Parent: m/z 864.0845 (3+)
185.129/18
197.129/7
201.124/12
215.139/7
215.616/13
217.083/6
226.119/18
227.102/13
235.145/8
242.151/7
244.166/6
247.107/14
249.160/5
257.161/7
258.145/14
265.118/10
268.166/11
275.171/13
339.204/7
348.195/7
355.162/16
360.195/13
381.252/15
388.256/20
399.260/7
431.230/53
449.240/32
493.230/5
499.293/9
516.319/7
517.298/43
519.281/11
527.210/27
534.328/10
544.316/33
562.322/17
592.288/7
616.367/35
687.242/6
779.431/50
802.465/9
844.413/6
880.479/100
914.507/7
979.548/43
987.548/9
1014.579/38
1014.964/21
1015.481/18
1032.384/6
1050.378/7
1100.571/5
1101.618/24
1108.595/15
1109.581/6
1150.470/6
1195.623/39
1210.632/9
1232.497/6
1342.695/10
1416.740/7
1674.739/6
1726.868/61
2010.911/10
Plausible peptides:
* ALYTLPEQGDC(cam)FSEVTYVELQK (confidence 99%)
PTMs: carbamidomethylation on C11
Chemical formula: C116H176N26O39S
Backbone bonds with an ion: 14 of 21
From protein: Heterogeneous nuclear ribonucleoprotein U (hnrnpub, Q5RHQ7)
Position in protein: 555-576
Identified fragments:
275.171  y2
388.256  y3
517.298  y4
616.367  y5
779.431  y6
880.479  y7
979.548  y8
1108.595  y9
1195.623  y10
1342.695  y11
1014.964  y17²⁺
185.129  b2
348.195  b3
449.240  b4
562.322  b5
257.161  y2-H2O
258.145  y2-NH3
499.293  y4-H2O
2010.911  y17-H2O
431.230  b4-H2O
544.316  b5-H2O
534.328  a5
197.129  int. TL-H2O
201.124  int. VT
215.139  int. TL
217.083  int. SE
227.102  int. PE
242.151  int. LQ
247.107  int. YT-H2O
265.118  int. YT
355.162  int. PEQ
493.230  int. EVTY
527.210  int. PEQGD
687.242  int. PEQGDC(cam)

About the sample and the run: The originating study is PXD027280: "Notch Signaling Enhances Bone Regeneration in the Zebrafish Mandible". The sample comes from Danio rerio. Sample details: material: regenerating mandible tissue. Protease for the digest: trypsin. The data come from Q Exactive HF. Fragment m/z values are singly charged equivalents where a charge could be assigned, and as recorded otherwise.